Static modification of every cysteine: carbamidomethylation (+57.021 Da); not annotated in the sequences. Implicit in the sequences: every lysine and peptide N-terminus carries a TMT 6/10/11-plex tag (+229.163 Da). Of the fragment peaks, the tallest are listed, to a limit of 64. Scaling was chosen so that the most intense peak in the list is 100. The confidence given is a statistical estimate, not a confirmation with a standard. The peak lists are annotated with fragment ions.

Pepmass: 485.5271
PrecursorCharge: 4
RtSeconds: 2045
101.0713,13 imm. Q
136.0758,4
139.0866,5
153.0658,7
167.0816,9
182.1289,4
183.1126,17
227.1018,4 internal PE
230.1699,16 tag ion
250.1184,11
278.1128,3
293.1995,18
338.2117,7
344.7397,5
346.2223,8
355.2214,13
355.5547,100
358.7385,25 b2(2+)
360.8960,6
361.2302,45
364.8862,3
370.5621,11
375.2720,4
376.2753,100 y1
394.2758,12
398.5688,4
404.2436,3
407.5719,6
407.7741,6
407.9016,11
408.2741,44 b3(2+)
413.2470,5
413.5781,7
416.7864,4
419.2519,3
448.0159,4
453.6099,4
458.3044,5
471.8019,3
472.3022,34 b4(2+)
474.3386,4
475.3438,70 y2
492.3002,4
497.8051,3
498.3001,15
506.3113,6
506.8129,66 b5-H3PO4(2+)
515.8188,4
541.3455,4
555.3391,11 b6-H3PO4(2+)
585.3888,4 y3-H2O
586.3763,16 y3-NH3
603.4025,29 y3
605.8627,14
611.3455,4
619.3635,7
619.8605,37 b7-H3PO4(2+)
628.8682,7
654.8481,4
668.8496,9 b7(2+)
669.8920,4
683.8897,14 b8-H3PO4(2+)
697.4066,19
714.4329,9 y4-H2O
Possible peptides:
1. KEVQS(+79.97)PEQVK, 99%
Modified residues: phosphorylation on S5
Theoretical neutral mass: 1938.0796 Da
Mass error: -0.1 ppm
Explained intensity: 52%
Cleavages seen: 6 of 9
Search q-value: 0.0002
Protein's organism: Mus musculus
Observed mass: 1938.079 Da
Stretches of unproven order: K1-E2, S5-E7

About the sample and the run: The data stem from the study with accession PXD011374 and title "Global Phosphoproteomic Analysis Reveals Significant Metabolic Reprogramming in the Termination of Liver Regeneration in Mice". In terms of species, the sample is from Mus musculus. Sample details: material: liver; extract: phosphopeptides (IMAC enrichment). Peptides were generated by digestion with trypsin. Spectra were recorded on Q Exactive Plus using HCD fragmentation.